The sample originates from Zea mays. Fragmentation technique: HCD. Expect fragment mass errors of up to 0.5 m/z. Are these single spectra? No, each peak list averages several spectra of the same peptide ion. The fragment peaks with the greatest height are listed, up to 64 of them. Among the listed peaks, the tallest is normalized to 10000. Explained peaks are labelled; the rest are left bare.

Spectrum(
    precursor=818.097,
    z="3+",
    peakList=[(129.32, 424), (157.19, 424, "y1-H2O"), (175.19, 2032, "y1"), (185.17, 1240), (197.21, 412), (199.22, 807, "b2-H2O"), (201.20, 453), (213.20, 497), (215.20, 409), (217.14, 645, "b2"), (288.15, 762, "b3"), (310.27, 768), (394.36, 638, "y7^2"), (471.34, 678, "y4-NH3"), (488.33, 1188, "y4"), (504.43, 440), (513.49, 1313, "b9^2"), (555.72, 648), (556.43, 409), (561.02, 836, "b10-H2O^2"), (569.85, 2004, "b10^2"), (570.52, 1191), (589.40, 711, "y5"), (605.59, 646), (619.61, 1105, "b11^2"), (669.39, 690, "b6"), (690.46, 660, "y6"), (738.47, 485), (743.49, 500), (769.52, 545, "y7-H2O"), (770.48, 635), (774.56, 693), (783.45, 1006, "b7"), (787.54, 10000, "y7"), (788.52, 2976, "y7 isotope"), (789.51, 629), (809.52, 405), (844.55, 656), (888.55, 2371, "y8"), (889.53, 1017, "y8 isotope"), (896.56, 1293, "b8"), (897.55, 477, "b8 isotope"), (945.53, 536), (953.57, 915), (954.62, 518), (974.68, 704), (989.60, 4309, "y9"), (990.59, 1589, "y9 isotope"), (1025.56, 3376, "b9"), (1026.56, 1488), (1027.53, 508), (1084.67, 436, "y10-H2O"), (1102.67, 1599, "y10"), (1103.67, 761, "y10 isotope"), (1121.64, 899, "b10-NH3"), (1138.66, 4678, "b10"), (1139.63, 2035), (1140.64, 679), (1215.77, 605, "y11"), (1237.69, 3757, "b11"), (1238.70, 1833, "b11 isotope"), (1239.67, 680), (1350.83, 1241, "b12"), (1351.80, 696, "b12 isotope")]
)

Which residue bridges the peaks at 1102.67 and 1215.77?
The peaks are 113.10 apart, matching leucine or isoleucine (L/I) with residue mass 113.08.

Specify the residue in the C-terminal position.
Arginine [R].

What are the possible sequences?
SEAIMHNIELVLLTTPTTPTDR
Reliability: 0.99

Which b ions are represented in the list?
b2, b3, b6, b7, b8, b9, b10, b11 and b12.